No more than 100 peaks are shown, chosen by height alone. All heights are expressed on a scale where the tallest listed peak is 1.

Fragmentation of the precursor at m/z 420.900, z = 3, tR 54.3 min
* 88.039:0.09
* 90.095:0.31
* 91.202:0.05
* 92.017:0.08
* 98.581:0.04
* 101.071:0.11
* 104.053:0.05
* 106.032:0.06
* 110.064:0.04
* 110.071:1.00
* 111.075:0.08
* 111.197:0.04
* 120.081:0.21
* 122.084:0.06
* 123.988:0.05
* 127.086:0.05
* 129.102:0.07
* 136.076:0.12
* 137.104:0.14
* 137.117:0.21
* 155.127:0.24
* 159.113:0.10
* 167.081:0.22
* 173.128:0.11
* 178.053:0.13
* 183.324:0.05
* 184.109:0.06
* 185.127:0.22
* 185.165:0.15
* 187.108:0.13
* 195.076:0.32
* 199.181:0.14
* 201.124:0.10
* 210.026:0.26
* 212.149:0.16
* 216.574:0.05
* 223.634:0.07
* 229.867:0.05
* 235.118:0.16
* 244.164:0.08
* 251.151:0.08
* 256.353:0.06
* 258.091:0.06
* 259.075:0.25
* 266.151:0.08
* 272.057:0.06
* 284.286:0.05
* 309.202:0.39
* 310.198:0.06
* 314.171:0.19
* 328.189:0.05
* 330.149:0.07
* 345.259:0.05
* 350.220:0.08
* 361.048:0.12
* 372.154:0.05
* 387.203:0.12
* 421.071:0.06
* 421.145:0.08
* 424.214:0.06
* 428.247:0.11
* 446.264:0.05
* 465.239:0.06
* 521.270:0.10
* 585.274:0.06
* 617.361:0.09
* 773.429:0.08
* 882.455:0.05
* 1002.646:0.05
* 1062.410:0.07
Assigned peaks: y1 +K(+8) 155.127 | y2 +G 212.149 | y3 +P 309.202 | y4 +H 446.264 | y4++ 223.634 | y1-H2O 137.117 | y4-H2O 428.247 | b2-H2O 258.091 | b2-NH3 259.075 | b5-H2O 585.274 | a1 101.071 | int(VID) 328.189 | int(VLH) 350.220 | D immonium 88.039 | M immonium 104.053 | H immonium 110.071 | H immonium isotope 111.075
Possible peptides:
  QM(ox)VIDVLHPGK(+8): high
Chemical formula: C49[13C]6H93N13[15N]2O16S | Calculated monoisotopic mass: 1259.6787 Da | Explained intensity: 36% | Bond coverage: 4 of 10 | Residues the ladder does not order: Q1-L7

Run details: Material from Homo sapiens was analysed. Conditions of this sample: strain: HEK293; material: cells; extract: streptavidin pulldown; silac mix: light naive cells vs heavy SBP-tagged eIF4A1-expressing cells. The protease used was trypsin. Instrument = Q Exactive.